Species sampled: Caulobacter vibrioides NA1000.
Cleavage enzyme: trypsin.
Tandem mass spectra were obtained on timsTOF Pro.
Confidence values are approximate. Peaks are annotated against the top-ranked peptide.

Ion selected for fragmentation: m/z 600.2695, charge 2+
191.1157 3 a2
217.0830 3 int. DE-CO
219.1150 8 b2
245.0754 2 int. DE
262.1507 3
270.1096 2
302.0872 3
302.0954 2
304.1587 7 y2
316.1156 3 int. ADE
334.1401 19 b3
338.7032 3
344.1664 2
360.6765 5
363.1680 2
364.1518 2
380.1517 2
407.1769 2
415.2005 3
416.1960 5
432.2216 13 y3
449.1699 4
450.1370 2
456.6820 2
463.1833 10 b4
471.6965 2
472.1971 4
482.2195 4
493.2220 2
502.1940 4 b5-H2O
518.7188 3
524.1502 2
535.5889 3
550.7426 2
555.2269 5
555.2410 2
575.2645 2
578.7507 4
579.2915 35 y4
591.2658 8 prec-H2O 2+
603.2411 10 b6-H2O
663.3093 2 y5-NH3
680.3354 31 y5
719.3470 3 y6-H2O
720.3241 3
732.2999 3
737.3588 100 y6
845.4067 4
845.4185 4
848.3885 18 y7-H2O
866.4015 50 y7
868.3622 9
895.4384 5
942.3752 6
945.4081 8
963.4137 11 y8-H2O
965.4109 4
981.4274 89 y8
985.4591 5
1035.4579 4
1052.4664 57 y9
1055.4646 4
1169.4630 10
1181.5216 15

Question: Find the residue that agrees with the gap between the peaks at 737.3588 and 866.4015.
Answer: Difference 129.0427, in line with glutamate (E) (residue mass 129.0426).

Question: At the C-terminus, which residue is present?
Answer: R, arginine.

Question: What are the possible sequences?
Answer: FADEGTFQER
Probability: 99%

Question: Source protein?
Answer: Acyl-[acyl-carrier-protein]--UDP-N-acetylglucosamine O-acyltransferase (lpxA, B8GWR1), residues 218 to 227.

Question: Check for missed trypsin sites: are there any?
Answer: Zero.

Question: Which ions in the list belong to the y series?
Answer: y2, y3, y4, y5, y6, y7, y8 and y9.

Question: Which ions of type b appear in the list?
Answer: b2, b3 and b4.